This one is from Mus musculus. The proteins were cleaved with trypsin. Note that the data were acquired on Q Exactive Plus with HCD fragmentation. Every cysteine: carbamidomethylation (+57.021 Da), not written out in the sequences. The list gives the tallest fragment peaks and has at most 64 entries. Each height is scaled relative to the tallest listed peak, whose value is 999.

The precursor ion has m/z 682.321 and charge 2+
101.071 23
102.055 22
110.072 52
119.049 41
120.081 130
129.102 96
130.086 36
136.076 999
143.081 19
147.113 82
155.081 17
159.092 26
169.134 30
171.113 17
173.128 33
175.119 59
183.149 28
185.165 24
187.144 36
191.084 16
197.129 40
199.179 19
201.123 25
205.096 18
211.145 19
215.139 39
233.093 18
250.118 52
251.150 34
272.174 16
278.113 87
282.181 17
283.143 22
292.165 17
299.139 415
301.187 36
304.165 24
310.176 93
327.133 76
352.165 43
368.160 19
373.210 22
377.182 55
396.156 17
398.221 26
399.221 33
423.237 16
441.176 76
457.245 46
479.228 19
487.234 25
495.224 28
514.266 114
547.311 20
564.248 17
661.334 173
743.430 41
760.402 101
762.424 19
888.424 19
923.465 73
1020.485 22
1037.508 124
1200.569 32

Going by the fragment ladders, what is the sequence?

The precursor sits at m/z 682.321 with charge 2+, so the neutral mass is 1362.627 Da.

y ladder (C-terminus first), start = water + proton (19.018):
y1 147.113: +128.095 = K
y2 310.176: +163.063 = Y
y3 457.245: +147.069 = F
y4 514.266: +57.021 = G
y5 661.334: +147.068 = F
y6 760.402: +99.068 = V
y7 923.465: +163.063 = Y
y8 1037.508: +114.043 = N
y9 1200.569: +163.061 = Y
End of the y ladder to MH+: 163.07 = Y

Reading from the N-terminal end, the b series starts at a proton (1.007):
b2 327.133: +326.126 = maybe Y + Y
b3 441.176: +114.043 = N

Peptide match YYNYVFGFYK; calc. mass 1362.628 Da.

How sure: secure
Peak assignments: 120.081 imm. F | 129.102 y1-H2O | 130.086 y1-NH3 | 136.076 imm. Y | 147.113 y1 | 205.096 int(FG) | 250.118 int(YN-CO) | 278.113 int(YN) | 292.165 y2-H2O | 299.139 a2 | 304.165 int(VFG) | 310.176 y2 | 327.133 b2 | 352.165 int(FGF) | 368.160 int(GFY) | 377.182 int(NYV) | 441.176 b3 | 457.245 y3 | 514.266 y4 | 661.334 y5 | 760.402 y6 | 923.465 y7 | 1020.485 y8-NH3 | 1037.508 y8 | 1200.569 y9